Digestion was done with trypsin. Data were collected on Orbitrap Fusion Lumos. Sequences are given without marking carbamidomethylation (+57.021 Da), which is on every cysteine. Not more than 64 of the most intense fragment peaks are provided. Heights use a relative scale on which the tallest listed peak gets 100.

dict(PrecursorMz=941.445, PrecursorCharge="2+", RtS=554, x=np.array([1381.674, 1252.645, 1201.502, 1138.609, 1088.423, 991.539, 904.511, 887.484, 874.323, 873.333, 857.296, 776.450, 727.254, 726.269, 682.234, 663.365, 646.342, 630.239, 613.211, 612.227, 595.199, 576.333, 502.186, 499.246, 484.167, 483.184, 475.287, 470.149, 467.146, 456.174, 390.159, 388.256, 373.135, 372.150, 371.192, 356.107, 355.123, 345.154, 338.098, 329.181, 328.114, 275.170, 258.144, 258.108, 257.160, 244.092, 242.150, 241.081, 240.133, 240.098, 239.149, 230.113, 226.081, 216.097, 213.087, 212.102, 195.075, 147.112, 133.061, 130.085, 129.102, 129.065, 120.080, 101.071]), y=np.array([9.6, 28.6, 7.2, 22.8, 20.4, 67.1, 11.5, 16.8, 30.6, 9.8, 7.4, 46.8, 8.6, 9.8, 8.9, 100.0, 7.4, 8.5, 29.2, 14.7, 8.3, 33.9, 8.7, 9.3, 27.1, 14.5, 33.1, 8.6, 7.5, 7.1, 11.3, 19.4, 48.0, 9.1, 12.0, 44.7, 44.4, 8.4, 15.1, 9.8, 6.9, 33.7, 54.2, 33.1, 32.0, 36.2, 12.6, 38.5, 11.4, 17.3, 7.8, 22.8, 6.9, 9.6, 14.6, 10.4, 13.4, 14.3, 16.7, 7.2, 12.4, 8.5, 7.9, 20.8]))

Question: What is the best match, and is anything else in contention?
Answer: QEDQENFSQISTSIQK, 99%

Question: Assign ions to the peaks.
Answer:
147.11,y1+
275.17,y2+
388.26,y3+
475.29,y4+
576.33,y5+
663.37,y6+
776.45,y7+
904.51,y8+
991.54,y9+
1138.61,y10+
1252.65,y11+
258.11,b2+
373.14,b3+
630.24,b5+
129.10,y1-H2O+
130.09,y1-NH3+
257.16,y2-H2O+
258.14,y2-NH3+
646.34,y6-NH3+
887.48,y8-NH3+
240.10,b2-H2O+
241.08,b2-NH3+
355.12,b3-H2O+
356.11,b3-NH3+
483.18,b4-H2O+
484.17,b4-NH3+
612.23,b5-H2O+
613.21,b5-NH3+
726.27,b6-H2O+
727.25,b6-NH3+
873.33,b7-H2O+
874.32,b7-NH3+
1088.42,b9-H2O+
1201.50,b10-H2O+
101.07,a1+
230.11,a2+
216.10,int(SQ)
242.15,int(QI)
244.09,int(DQ)
329.18,int(SQI)
372.15,int(QEN)
120.08,F immonium

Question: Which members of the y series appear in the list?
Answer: y1, y2, y3, y4, y5, y6, y7, y8, y9, y10 and y11.

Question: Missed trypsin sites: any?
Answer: None.

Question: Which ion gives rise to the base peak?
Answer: What appears at m/z 663.365 is y6+, namely the last 6 residues (STSIQK), charge 1+.